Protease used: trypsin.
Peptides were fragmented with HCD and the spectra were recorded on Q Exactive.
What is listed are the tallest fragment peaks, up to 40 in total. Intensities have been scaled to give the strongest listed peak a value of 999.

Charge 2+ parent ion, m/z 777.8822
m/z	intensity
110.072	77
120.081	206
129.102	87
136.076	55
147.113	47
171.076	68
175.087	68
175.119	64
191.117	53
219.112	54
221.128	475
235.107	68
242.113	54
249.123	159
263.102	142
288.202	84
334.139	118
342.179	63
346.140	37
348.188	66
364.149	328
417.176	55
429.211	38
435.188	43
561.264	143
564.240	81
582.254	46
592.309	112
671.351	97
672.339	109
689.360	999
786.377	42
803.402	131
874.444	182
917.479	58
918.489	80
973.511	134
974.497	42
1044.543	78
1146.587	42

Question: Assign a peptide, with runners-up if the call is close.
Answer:
#1 TFDFAVANPPFSNK - 99%

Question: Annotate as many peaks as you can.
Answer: imm. F = 120.081, y1-H2O = 129.102, y1 = 147.113, int FA-CO = 191.117, int FA = 219.112, a2 = 221.128, int FS = 235.107, b2 = 249.123, int FD = 263.102, int DFA = 334.139, int PPF = 342.179, b3-H2O = 346.140, y3 = 348.188, b3 = 364.149, y8-NH3^2 = 429.211, b5-H2O = 564.240, b5 = 582.254, y5 = 592.309, y6-H2O = 671.351, y6-NH3 = 672.339, y6 = 689.360, y7-NH3 = 786.377, y7 = 803.402, y8 = 874.444, y9 = 973.511, y10 = 1044.543

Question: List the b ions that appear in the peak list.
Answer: b2, b3 and b5.

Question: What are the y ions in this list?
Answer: y1, y3, y5, y6, y7, y8, y9 and y10.